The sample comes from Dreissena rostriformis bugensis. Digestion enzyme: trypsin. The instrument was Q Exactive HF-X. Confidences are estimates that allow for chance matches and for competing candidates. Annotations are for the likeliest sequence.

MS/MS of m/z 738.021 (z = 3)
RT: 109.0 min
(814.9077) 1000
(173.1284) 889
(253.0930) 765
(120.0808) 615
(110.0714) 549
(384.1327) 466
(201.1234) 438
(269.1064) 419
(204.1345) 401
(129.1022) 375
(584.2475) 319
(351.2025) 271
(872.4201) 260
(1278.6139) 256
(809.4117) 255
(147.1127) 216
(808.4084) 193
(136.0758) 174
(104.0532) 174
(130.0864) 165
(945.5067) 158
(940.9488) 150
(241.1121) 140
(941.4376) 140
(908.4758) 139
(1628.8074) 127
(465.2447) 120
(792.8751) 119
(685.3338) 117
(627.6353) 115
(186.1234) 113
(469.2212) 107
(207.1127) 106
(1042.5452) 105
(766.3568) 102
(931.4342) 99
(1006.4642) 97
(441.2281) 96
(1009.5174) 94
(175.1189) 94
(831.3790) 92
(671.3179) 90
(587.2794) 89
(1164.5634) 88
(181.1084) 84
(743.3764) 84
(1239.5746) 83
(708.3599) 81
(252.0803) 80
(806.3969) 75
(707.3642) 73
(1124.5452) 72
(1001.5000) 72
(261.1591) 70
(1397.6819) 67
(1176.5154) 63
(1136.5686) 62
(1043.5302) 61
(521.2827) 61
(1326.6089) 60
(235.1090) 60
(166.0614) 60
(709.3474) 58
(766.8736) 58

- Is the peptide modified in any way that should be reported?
  No reportable modification.

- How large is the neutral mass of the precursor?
  First m/z − 1.00728, then × 3: 2211.041 Da.

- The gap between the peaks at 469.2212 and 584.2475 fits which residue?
  The spacing of 115.0263 matches aspartate (D), whose residue mass is 115.0269.

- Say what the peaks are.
  y1 +K	147.1127
y2 +G	204.1345
y3 +F	351.2025
y4 +N	465.2447
y6 +GY	685.3338
y9 +PFL	1042.5452
y14	1628.8074
y14²⁺	814.9077
y15²⁺ +D	872.4201
y16²⁺ +H	940.9488
y16³⁺	627.6353
y17²⁺ +M	1006.4642
y17³⁺	671.3179
b2 +SI	201.1234
b4 +MH	469.2212
b5 +D	584.2475
b14²⁺	792.8751
b16²⁺ +YN	931.4342
y1-H2O	129.1022
y1-NH3	130.0864
y2-H2O	186.1234
y14-NH3²⁺	806.3969
a2	173.1284
a4	441.2281
internal MH-CO	241.1121
internal HD	253.0930
internal FL	261.1591
internal MH	269.1064
internal MHD	384.1327
internal PMAMR	587.2794
imm(M)	104.0532
imm(H)	110.0714
imm(F)	120.0808
imm(Y)	136.0758

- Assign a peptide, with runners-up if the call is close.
  - SIMHDPMAMRPFLGYNFGK, probability 0.99